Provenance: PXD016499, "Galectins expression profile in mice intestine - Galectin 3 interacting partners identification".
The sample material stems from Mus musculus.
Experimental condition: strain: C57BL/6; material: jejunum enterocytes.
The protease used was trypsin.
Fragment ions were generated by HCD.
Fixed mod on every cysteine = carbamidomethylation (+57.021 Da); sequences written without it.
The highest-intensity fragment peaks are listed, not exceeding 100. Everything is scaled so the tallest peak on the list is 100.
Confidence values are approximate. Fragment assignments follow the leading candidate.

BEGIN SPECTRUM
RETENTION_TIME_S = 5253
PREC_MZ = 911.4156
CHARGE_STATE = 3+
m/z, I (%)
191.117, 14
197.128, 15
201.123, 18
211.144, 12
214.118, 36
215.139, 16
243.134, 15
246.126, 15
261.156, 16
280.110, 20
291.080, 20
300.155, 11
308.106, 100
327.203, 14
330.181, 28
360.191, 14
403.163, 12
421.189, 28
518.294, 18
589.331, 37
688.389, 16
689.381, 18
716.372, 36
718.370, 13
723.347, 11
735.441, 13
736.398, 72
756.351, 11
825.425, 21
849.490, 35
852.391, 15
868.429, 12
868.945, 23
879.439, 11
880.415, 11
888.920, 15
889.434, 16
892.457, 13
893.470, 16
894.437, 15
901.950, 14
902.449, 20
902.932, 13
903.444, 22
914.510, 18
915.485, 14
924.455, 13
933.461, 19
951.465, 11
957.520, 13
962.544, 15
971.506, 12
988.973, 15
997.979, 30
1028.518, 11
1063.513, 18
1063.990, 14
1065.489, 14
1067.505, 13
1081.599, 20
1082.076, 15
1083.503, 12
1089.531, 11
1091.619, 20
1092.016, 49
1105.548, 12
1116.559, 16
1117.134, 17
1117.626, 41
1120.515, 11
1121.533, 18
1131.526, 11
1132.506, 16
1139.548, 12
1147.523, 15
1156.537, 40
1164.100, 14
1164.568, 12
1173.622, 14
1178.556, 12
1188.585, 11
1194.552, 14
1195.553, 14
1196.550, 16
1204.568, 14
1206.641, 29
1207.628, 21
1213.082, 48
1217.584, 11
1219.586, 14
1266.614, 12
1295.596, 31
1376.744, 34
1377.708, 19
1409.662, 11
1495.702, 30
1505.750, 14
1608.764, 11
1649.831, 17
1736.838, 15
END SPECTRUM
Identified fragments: 280.11 is a2, 300.16 is internal-LEG, 308.11 is b2, 360.19 is y6-NH3++, 403.16 is internal-CLE, 421.19 is b3, 518.29 is y4, 589.33 is y5, 736.40 is y6, 825.43 is y15++, 849.49 is y7, 868.95 is y16++, 924.46 is y17-H2O++, 933.46 is y17++, 988.97 is y18-H2O++, 997.98 is y18++, 1063.51 is y19++, 1083.50 is y20-NH3++, 1091.62 is y9, 1092.02 is y20++, 1147.52 is y21-H2O++, 1156.54 is y21++, 1204.57 is y22-NH3++, 1206.64 is y10, 1213.08 is y22++, 1376.74 is y12, 1649.83 is y15, 1736.84 is y16
Proposed peptide: FCLEGMEESGSEGLDELIFAQKDK, 0.99
Chemical formula: C117H182N28O43S2 | Calculated mass: 2731.2357 Da | Mass error: -3.9 ppm | Intensity explained: 40% | Bonds covered: 15 of 23 | Taxon: Mus musculus | Observed mass: 2731.225 Da | Order not fixed by the main ion series: F1-C2, G10-E12, G13-L14, E16-L17, Q21-K24
Likely also present: NVISLTENVEEFWNK (2+, m/z 911.45): 214.12 is b2, 261.16 is y2, 327.20 is b3, 723.35 is y5, 852.39 is y6, 1194.55 is y9, 1295.60 is y10, 1495.70 is y12